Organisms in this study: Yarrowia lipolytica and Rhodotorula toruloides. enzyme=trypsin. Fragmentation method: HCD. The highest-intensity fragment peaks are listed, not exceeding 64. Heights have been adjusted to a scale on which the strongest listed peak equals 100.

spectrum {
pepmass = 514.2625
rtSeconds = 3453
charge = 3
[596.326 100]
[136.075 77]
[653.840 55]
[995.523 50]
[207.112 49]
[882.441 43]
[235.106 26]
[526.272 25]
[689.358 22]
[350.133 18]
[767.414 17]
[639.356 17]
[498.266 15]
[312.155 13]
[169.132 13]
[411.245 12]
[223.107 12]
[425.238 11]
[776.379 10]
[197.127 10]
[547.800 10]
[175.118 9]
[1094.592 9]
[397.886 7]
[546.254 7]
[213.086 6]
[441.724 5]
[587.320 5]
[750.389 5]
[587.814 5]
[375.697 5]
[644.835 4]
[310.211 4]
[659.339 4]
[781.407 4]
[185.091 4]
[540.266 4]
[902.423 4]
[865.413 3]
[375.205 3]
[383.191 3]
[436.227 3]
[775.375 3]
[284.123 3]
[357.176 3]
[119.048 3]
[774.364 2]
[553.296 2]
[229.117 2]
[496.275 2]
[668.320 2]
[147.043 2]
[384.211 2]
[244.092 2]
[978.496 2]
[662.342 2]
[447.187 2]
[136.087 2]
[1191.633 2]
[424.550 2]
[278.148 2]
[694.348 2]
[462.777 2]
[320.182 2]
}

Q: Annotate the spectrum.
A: {"136.075": "Y immonium", "169.132": "int(PV-28)", "175.118": "y1", "185.091": "int(DP-28)", "197.127": "int(PV)", "207.112": "a2", "213.086": "int(DP)", "229.117": "int(LD)", "235.106": "b2", "244.092": "int(DQ)", "284.123": "int(ADP)", "310.211": "int(PVL)", "312.155": "int(DPV)", "320.182": "y5^2", "350.133": "b3", "357.176": "int(LDQ)", "375.205": "y6-18^2", "375.697": "y6-17^2", "383.191": "int(ADPV)", "384.211": "y6^2", "397.886": "y10^3", "411.245": "y3", "425.238": "int(DPVL)", "436.227": "y11^3", "441.724": "y7^2", "447.187": "b4", "498.266": "y8^2", "526.272": "y4", "546.254": "b5", "547.800": "y9^2", "553.296": "int(PVLDQ)", "587.320": "y10-18^2", "587.814": "y10-17^2", "596.326": "y10^2", "639.356": "y5", "644.835": "y11-18^2", "653.840": "y11^2", "659.339": "b6", "689.358": "y12^2", "750.389": "y6-17", "767.414": "y6", "774.364": "b7", "865.413": "y7-17", "882.441": "y7", "902.423": "b8", "978.496": "y8-17", "995.523": "y8", "1094.592": "y9"}

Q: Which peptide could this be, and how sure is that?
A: YADPVLDQLDVHR
Confidence: 99%
Competing matches: none